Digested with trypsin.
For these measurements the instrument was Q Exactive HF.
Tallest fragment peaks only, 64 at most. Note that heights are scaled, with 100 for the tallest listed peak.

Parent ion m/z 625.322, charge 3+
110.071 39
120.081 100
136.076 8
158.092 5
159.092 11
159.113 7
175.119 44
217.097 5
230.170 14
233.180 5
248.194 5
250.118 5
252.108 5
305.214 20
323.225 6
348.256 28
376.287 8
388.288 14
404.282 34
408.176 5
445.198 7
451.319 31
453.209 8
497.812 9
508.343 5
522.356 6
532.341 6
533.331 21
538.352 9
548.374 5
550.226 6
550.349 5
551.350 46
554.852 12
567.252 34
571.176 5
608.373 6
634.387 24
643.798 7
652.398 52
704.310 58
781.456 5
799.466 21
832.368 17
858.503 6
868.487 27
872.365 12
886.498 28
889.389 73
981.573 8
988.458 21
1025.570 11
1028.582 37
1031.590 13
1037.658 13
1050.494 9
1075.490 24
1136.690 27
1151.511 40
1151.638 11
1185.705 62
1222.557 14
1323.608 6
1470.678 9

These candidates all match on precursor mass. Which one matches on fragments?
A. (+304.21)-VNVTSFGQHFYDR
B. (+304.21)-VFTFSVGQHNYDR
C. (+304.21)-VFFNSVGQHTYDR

B, namely (+304.21)-VFTFSVGQHNYDR. The number of matched b and y ions is 4 for A, 17 for B and 6 for C.

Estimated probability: 0.99
Fragment annotation: 120.081: imm F, 889.389: y7, 704.310: y5, 652.398: b3, 551.350: b2, 175.119: y1, 110.071: imm H, 404.282: b1, 567.252: y4, 886.498: b5, 868.487: b5-H2O, 1075.490: y9, 634.387: b3-H2O, 988.458: y8, 799.466: b4, 305.214: tag ion, 832.368: y6, 1222.557: y10, 872.365: y7-NH3, 1470.678: y12, 376.287: a1, 136.076: imm Y, 453.209: y3, 445.198: y7 2+, 550.226: y4-NH3, 1323.608: y11, 858.503: a5, 252.108: int HN, 781.456: b4-H2O, 158.092: y1-NH3, 408.176: y6-NH3 2+